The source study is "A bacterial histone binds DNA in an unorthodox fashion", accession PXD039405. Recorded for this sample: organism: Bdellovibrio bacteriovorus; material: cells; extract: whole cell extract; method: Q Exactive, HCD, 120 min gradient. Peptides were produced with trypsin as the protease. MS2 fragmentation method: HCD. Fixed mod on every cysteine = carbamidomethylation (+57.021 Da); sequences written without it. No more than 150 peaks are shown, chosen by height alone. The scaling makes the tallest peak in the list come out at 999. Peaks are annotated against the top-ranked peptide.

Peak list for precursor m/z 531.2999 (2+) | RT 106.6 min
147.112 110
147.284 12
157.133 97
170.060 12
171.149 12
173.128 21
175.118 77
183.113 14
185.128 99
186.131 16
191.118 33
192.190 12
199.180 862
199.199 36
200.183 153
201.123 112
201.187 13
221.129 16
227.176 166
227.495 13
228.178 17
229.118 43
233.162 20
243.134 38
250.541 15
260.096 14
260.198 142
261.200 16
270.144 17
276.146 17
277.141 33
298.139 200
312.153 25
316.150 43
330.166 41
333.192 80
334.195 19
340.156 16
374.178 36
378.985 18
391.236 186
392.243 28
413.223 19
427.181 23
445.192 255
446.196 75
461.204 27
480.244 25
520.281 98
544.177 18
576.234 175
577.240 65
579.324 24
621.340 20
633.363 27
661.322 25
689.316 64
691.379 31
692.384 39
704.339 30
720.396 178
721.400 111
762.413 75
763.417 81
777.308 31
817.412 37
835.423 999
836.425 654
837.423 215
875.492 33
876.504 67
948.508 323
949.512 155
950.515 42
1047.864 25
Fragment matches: 147.112 y1; 173.128 int(SL-CO); 183.113 int(SL-H2O); 199.180 a2; 200.183 a2 isotope; 201.123 int(SL); 201.187 a2 2nd isotope; 227.176 b2; 228.178 b2 isotope; 229.118 int(ID); 243.134 int(LE); 260.198 y2; 261.200 y2 isotope; 298.139 int(IDS-H2O); 312.153 int(SLE-H2O); 316.150 int(IDS); 330.166 int(SLE); 391.236 y3; 392.243 y3 isotope; 445.192 int(DSLE); 446.196 int(DSLE) isotope; 461.204 int(SLEM); 520.281 y4; 633.363 y5; 720.396 y6; 721.400 y6 isotope; 817.412 y7-H2O; 835.423 y7; 836.425 y7 isotope; 837.423 y7 2nd isotope; 948.508 y8; 949.512 y8 isotope; 950.515 y8 2nd isotope
Candidate peptides:
#1 IIDSLEMLK, near certain
Modifications: none | Matched intensity: 77% | Backbone bonds with an ion: 8 of 8 | Order not shown by the fragments: none